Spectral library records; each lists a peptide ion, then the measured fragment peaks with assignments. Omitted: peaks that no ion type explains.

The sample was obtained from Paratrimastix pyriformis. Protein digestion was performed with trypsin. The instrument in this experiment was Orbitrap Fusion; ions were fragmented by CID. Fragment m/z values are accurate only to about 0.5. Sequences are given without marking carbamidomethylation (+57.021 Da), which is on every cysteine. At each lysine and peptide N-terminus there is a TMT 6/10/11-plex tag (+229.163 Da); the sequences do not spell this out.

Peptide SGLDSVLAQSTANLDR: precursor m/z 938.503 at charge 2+
374.2 / 1502 (b2+)
487.3 / 775 (b3+)
602.3 / 9999 (b4+)
603.1 / 1162 (b4+ isotope)
689.3 / 1666 (y6+ or b5+)
776.3 / 1223 (y7+)
788.4 / 1792 (b6+)
884.5 / 1022 (b7-NH3+)
901.5 / 3063 (b7+)
929.7 / 4967 (p-H2O++)
972.5 / 1411 (b8+)
975.5 / 4500 (y9+)
1088.7 / 2014 (y10+)
1100.7 / 1354 (b9+)
1559.8 / 767 (y15+)
1702.0 / 3248 (b15+)
Estimated confidence: 0.99